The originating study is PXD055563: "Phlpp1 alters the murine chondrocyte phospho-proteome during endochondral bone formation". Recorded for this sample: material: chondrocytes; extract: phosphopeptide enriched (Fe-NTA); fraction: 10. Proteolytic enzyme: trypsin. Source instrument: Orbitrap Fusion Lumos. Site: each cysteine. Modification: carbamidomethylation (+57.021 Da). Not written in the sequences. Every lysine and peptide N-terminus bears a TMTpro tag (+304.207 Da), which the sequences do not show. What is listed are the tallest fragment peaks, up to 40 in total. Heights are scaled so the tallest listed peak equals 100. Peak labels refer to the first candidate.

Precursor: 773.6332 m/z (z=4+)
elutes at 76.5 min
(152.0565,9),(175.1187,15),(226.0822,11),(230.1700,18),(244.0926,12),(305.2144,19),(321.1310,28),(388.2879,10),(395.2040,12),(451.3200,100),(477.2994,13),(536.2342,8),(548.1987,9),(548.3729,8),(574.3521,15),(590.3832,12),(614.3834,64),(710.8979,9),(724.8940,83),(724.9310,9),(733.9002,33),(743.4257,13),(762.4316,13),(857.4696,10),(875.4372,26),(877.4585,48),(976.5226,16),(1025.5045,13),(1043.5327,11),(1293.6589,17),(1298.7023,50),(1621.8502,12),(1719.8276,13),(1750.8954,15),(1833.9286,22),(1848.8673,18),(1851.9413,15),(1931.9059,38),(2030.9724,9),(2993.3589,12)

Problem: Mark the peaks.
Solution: 451.32 y1, 614.38 y2, 743.43 y3, 857.47 y4, 1043.53 y6, 477.30 b2, 590.38 b3, 762.43 b5, 877.46 b6, 976.52 b7, 1719.83 b13, 1848.87 b14, 1298.70 b10-H3PO4, 1621.85 b13-H3PO4, 1750.90 b14-H3PO4, 1851.94 b15-H3PO4, 1931.91 b15-H2O, 2030.97 b16-H2O, 226.08 internal EN-H2O, 244.09 internal EN, 305.21 cleaved tag

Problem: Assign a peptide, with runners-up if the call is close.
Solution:
- TALGDDVPRS[Phospho]PPEETVGENEYK 99%

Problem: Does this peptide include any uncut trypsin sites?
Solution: Missed cleavage count: 1; located after R9.

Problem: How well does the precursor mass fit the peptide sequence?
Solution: The theoretical m/z is 773.6334, which gives an error of -0.2 ppm.